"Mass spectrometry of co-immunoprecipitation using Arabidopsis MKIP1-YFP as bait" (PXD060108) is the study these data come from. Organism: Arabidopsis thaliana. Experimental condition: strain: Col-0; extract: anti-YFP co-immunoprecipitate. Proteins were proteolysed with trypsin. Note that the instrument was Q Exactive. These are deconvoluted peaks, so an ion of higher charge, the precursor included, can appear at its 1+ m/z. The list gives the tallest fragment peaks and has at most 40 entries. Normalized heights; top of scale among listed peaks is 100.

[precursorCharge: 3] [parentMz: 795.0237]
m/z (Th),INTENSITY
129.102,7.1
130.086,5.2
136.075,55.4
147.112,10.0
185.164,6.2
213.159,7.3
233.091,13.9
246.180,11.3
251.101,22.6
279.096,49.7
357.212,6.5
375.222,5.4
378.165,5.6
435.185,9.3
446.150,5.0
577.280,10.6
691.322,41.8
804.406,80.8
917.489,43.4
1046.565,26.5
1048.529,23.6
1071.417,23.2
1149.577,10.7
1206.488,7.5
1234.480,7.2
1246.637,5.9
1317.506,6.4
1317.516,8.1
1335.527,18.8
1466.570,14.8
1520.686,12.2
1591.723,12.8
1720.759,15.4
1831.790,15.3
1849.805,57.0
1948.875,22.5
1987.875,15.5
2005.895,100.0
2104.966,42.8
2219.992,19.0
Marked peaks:
147.112 y1
246.180 y2
375.222 y3
577.280 y5
691.322 y6
804.406 y7
917.489 y8
1048.529 y9
1149.577 y10
1520.686 y13
1591.723 y14
1720.759 y15
1849.805 y16
1948.875 y17
2005.895 y18
2104.966 y19
2219.992 y20
279.096 b2
378.165 b3
435.185 b4
1071.417 b10
1234.480 b11
1335.527 b12
1466.570 b13
129.102 y1-18
130.086 y1-17
357.212 y3-18
1831.790 y16-18
1987.875 y18-18
1317.516 b12-18
251.101 a2
1206.488 a11
446.150 int. NSDE
136.075 imm Y
Candidate: YDVGVEEAGEYTMILNSDEVK + a sodium ion in place of a proton (+21.982 Da) (site open)
ID confidence: strong
Measured neutral mass: 2382.049 Da